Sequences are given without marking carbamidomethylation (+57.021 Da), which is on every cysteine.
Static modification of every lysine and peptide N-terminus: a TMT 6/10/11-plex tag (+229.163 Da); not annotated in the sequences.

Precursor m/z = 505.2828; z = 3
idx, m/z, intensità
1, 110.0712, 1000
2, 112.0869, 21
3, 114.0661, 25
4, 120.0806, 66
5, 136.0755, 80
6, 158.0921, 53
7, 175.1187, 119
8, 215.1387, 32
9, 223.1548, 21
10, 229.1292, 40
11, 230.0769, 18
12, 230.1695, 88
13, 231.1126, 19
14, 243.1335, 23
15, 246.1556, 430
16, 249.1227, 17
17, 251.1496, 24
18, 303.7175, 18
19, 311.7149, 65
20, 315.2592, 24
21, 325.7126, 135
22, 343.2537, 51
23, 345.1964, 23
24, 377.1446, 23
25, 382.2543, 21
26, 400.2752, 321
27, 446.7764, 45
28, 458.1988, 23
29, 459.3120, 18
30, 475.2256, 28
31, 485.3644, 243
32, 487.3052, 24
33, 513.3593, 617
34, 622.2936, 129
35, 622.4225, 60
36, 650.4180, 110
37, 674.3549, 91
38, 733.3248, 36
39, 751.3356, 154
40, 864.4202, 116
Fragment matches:
- y1 +R, 175.1187
- y2 +A, 246.1556
- y4 +ND, 475.2256
- y5 +F, 622.2936
- y6 +E, 751.3356
- y7 +L, 864.4202
- b1 +L, 343.2537
- b2 +G, 400.2752
- b3 +L, 513.3593
- b4 +H, 650.4180
- b4++, 325.7126
- b5++ +L, 382.2543
- b6++ +E, 446.7764
- y1-NH3, 158.0921
- y2-NH3, 229.1292
- y4-NH3, 458.1988
- y6-H2O, 733.3248
- a1, 315.2592
- a3, 485.3644
- a4, 622.4225
- internal LE-CO, 215.1387
- internal LH-CO, 223.1548
- internal ND, 230.0769
- internal LE, 243.1335
- internal LH, 251.1496
- internal FND, 377.1446
- immonium H, 110.0712
- immonium R-NH3, 112.0869
- immonium F, 120.0806
- tag ion, 230.1695
Suggested sequence: LGLHLEFNDAR
Confidence: 0.99
Elemental formula: C65[13C]4H109N18[15N]O19
Calculated monoisotopic mass: 1512.8252 Da
Error: +0.9 ppm
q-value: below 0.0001
Observed mass: 1512.827 Da
Stretches of unproven order: N8-D9

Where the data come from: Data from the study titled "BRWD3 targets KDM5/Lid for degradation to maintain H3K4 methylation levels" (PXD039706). Sample from Drosophila melanogaster. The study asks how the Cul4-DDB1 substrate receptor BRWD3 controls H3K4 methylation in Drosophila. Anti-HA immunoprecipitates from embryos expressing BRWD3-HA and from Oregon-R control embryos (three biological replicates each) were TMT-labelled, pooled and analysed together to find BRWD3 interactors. Recorded for this sample: material: embryos; time: 18-24 h after egg laying; extract: anti-HA immunoprecipitation; mixed conditions: BRWD3-HA IP and Oregon-R control IP, 3 replicates each. Digestion protease: trypsin. Fragmentation by HCD; spectra measured on Orbitrap Fusion.